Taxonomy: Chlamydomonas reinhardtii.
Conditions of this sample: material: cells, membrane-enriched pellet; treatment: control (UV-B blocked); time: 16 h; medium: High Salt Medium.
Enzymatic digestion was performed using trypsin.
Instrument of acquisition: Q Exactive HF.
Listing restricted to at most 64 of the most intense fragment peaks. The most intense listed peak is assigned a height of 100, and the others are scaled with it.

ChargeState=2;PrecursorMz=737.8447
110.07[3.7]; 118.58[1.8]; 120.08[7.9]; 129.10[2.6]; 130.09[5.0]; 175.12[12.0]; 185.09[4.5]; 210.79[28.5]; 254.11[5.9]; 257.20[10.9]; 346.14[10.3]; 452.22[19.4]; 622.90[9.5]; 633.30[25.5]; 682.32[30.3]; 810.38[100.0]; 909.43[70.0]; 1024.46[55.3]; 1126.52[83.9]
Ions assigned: 175.12 (y1 +R); 452.22 (y3 +YN); 682.32 (y5 +ET); 810.38 (y6 +Q); 909.43 (y7 +V); 1024.46 (y8 +D); 185.09 (b2-18); 120.08 (F immonium)
Peptide: TTFTDVQETYNR, 99%
Chemical formula: C63H95N17O24
Monoisotopic mass: 1473.6736 Da
Taxon: Chlamydomonas reinhardtii
Precursor neutral mass: 1473.675 Da